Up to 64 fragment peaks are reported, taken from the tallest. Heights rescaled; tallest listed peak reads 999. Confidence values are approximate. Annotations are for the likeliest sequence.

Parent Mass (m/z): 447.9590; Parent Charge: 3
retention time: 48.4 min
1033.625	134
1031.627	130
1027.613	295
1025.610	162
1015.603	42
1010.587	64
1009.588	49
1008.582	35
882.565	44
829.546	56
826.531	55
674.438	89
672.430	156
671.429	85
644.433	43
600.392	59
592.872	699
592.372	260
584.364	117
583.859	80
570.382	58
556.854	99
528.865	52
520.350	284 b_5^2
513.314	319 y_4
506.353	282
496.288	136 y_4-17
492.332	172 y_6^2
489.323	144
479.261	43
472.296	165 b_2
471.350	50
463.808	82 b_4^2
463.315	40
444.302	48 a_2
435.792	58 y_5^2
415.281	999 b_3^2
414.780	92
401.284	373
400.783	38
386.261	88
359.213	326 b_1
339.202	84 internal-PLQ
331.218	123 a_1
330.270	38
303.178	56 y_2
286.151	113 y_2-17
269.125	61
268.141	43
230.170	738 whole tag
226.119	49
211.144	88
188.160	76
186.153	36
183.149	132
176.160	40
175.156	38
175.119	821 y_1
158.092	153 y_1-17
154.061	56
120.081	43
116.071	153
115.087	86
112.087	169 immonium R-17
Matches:
* [TMT6plex]-ELK[TMT6plex]PLQR: very high
PTMs: a TMT 6/10/11-plex tag on the N-terminus and a TMT 6/10/11-plex tag on K3
Precursor mass error: +0.5 ppm
From protein: DmX-like protein 1 (DMXL1, Q9Y485)
Position in protein: 1985-1991
Organism: Homo sapiens
Neutral mass: 1340.855 Da
Order taken from the database: none

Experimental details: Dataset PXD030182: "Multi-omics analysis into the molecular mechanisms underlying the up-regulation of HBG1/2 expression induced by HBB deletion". Sample: Homo sapiens. Experimental condition: strain: HUDEP2; material: cells; mixed conditions: wild type and HBB knockout. Proteins were proteolysed with trypsin. Note that the data were acquired on LTQ Orbitrap with HCD fragmentation.